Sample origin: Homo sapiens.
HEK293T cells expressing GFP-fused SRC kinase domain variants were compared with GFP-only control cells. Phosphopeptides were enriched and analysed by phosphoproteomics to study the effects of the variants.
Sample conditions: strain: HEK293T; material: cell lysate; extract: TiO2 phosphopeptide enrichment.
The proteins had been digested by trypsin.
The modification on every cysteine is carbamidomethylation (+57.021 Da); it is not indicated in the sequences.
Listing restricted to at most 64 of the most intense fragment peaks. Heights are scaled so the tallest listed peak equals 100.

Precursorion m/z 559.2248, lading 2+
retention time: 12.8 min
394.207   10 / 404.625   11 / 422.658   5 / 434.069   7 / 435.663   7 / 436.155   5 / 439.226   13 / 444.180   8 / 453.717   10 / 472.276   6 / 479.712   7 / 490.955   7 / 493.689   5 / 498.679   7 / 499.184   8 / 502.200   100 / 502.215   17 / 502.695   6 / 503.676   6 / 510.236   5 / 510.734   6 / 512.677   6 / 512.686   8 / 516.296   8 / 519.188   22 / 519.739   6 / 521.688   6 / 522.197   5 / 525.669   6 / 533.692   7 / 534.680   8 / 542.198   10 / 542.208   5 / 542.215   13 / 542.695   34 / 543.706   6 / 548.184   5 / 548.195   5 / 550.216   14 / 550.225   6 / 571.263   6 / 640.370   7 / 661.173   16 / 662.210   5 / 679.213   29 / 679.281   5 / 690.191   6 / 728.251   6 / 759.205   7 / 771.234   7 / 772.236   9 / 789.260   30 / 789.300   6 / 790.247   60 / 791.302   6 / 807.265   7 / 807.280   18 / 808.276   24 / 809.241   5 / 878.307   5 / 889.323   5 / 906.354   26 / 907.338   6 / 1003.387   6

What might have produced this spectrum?
NPVQCY(ph)EK
Certainty: 99%

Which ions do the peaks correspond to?
b4 at 439.23, y7-NH3^2 at 493.69, y7^2 at 502.20, precursor-H3PO4^2 at 510.24, y3 at 519.19, precursor-H2O^2 at 550.22, y4 at 679.21, y5-H2O at 789.26, y5-NH3 at 790.25, y5 at 807.28, y6-NH3 at 889.32, y6 at 906.35, y7 at 1003.39

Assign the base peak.
That peak, m/z 502.200, is y7^2: the last 7 residues (PVQCYEK), charge 2+.

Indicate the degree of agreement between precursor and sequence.
The theoretical m/z is 559.2228, which gives an error of +3.5 ppm.

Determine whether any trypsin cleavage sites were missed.
No missed sites.